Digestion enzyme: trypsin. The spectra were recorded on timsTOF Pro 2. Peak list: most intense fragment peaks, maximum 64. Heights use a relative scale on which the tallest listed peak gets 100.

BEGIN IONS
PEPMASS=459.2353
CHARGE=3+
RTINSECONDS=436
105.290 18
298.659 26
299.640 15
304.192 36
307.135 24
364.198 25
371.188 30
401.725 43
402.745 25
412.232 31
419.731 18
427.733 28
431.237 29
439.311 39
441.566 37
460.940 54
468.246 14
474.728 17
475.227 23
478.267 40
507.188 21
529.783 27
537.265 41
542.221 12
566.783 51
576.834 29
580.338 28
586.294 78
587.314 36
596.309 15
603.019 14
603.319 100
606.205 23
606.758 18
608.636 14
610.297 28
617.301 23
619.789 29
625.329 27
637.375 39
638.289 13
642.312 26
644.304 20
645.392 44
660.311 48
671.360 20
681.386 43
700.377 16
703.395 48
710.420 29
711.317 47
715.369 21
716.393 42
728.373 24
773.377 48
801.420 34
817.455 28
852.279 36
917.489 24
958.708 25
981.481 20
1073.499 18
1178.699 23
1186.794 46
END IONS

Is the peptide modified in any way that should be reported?
Yes, it is modified: oxidation on M5.

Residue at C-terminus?
It is lysine (K).

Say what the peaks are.
* 603.319 = y5
* 716.393 = y6
* 817.455 = y7
* 610.297 = y11²⁺
* 412.232 = b4
* 660.311 = b6
* 1073.499 = b10
* 537.265 = b10²⁺
* 586.294 = y5-NH3
* 596.309 = b6-CH4SO
* 642.312 = b6-H2O

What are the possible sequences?
- RPGTM(ox)TLQDGRK - fairly high

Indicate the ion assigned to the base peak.
m/z 603.319, ion y5, the last 5 residues (QDGRK), charge 1+.

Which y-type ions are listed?
y5, y6, y7 and y11.

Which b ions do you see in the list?
b4, b6 and b10.